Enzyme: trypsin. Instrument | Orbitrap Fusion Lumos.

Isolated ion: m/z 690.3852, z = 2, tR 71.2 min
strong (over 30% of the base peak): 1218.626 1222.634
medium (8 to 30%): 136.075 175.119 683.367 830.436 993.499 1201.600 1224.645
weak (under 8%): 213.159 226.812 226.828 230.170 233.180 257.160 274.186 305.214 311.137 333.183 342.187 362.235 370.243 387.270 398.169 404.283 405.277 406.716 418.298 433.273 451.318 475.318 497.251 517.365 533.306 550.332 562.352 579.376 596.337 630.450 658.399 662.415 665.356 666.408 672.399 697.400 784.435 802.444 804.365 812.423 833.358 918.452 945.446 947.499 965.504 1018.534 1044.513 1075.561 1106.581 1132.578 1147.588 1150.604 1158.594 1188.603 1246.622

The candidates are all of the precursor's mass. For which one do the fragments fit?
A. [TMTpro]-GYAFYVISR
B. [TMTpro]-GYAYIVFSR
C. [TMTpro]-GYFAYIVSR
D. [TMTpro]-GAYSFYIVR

[TMTpro]-GAYSFYIVR, option D.

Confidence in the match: secure, 99%
Fragment matches: 136.08 (imm. Y), 175.12 (y1), 257.16 (y2-NH3), 274.19 (y2), 305.21 (intact tag), 362.24 (b1), 370.24 (y3-NH3), 387.27 (y3), 398.17 (int. YSF), 405.28 (a2), 433.27 (b2), 533.31 (y4-NH3), 550.33 (y4), 596.34 (b3), 665.36 (b4-H2O), 683.37 (b4), 697.40 (y5), 784.44 (y6), 802.44 (a5), 812.42 (b5-H2O), 830.44 (b5), 947.50 (y7), 965.50 (a6), 993.50 (b6), 1018.53 (y8), 1106.58 (b7)